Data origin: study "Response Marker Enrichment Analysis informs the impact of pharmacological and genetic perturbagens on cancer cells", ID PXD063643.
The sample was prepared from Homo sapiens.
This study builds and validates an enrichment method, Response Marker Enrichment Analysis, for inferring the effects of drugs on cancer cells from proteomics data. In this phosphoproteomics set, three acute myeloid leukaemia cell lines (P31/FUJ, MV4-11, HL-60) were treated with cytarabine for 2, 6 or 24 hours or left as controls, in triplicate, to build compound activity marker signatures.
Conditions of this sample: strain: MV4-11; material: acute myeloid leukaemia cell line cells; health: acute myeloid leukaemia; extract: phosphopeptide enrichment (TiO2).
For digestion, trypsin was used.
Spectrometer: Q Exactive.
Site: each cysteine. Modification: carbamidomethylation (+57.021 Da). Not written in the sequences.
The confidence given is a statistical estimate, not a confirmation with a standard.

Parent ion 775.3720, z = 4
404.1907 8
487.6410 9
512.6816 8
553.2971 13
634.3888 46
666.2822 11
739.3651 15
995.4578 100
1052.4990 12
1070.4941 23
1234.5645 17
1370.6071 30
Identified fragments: y3 +NDR (404.1907), y5 +FD (666.2822), y8 +YQL (1070.4941), y10 +HY (1370.6071), y16^2 (995.4578), b5 (553.2971), b6 +W (739.3651)
Candidate: (+42.01)-GDKPIWEQIGSSFIQHYYQLFDNDR
Certainty: high
Mods: acetylation on the N-terminus | Error: +0.6 ppm | Share of listed intensity explained: 69% | Bond coverage: 7 of 24 | Protein match: Nuclear transport factor 2 (NUTF2, P61970) | Taxon: Homo sapiens | Order taken from the database: G1-I5, E7-I9, G10-Q15, H16-Y17, Y18-L20, F21-D22, N23-R25